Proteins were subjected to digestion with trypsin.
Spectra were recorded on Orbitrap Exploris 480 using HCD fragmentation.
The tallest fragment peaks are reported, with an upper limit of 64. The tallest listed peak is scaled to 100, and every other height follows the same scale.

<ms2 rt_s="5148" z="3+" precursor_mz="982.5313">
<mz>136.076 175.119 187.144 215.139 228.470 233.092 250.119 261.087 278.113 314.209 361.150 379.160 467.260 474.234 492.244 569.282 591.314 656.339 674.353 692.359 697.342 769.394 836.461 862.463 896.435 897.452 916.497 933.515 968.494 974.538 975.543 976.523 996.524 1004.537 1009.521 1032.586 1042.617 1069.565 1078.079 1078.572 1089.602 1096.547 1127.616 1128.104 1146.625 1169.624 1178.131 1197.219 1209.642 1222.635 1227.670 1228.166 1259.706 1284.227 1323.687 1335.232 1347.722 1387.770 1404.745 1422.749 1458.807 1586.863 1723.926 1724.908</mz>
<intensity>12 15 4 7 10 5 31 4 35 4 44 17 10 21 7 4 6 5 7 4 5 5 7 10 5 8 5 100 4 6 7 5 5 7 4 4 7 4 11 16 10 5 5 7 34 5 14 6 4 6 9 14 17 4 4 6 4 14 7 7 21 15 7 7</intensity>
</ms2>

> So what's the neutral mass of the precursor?
2944.572 Da, where the mass equals 3 times (m/z − 1.00728).

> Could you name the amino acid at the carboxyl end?
The residue is arginine (R).

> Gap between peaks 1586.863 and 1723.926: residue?
With a residue mass of 137.059, histidine (H) matches the gap of 137.063.

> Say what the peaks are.
y1 = 175.119; y7 = 836.461; y8 = 933.515; y8(2+) = 467.260; y9 = 1032.586; y10 = 1089.602; y11 = 1146.625; y12 = 1259.706; y13 = 1387.770; y14 = 1458.807; y15 = 1586.863; y16 = 1723.926; y16(2+) = 862.463; y19(2+) = 1004.537; y20(2+) = 1078.079; y21(2+) = 1127.616; y22(2+) = 1178.131; y23(2+) = 1227.670; b2 = 278.113; b3 = 379.160; b4 = 492.244; b5 = 591.314; b6 = 692.359; b11 = 1222.635; y8-NH3 = 916.497; y20-NH3(2+) = 1069.565; y22-NH3(2+) = 1169.624; b2-NH3 = 261.087; b3-H2O = 361.150; b4-H2O = 474.234; b6-H2O = 674.353; a2 = 250.119; parent-H2O(3+) = 976.523; internal TL-CO = 187.144; internal TL = 215.139; internal TLV = 314.209; immonium Y = 136.076; y20(2+) 13C = 1078.572; y23(2+) 13C = 1228.166

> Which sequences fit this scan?
NYTLVTVFGNLHQAQLGGVPGTYQLVR
Estimated probability: 90%

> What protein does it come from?
Nuclear pore complex protein Nup93 (NUP93, Q8N1F7), residues 268 to 294.

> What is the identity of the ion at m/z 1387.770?
m/z: 1387.770 | Ion: y13 | Description: the last 13 residues (QLGGVPGTYQLVR), charge 1+

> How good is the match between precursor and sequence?
The mass error is +5.5 ppm, as the calculated m/z is 982.5259.

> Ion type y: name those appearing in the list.
y1, y7, y8, y9, y10, y11, y12, y13, y14, y15, y16, y19, y20, y21, y22 and y23.